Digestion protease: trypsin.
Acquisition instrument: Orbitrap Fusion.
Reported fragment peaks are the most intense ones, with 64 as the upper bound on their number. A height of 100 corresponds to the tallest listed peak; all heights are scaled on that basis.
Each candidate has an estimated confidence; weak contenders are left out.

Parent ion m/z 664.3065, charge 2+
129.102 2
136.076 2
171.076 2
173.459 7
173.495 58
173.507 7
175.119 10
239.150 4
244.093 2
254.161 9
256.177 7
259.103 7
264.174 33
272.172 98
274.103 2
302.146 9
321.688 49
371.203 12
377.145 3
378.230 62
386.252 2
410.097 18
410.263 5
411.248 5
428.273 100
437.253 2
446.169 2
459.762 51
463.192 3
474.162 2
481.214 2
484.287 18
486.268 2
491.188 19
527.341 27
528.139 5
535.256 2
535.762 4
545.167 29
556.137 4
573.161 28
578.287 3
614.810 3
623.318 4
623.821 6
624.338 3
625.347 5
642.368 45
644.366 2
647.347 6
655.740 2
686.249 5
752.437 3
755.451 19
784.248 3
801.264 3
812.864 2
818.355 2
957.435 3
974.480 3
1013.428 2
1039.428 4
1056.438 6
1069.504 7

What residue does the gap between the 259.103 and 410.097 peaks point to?
The step is 150.994; cysteine (C) with trioxidation has residue mass 150.994 and matches it.

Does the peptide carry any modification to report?
Yes, the following: trioxidation on C4.

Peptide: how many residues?
The peptide has 11 residues.

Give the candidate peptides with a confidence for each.
SGNC(triox)YLDVRPR
Confidence: 0.90

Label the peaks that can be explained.
136.076 Imm-Y | 175.119 y1 | 254.161 y2-H2O | 256.177 int. VR | 259.103 b3 | 272.172 y2 | 321.688 y5(2+) | 371.203 int. DVR | 378.230 y6(2+) | 410.097 b4 | 410.263 y3-H2O | 411.248 y3-NH3 | 428.273 y3 | 459.762 y7(2+) | 484.287 int. LDVR | 527.341 y4 | 535.256 y8(2+) | 545.167 a5 | 556.137 b5-NH3 | 573.161 b5 | 625.347 y5-NH3 | 642.368 y5 | 686.249 b6 | 755.451 y6 | 784.248 b7-NH3 | 801.264 b7 | 1056.438 b9 | 1069.504 y8

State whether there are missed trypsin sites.
There are none.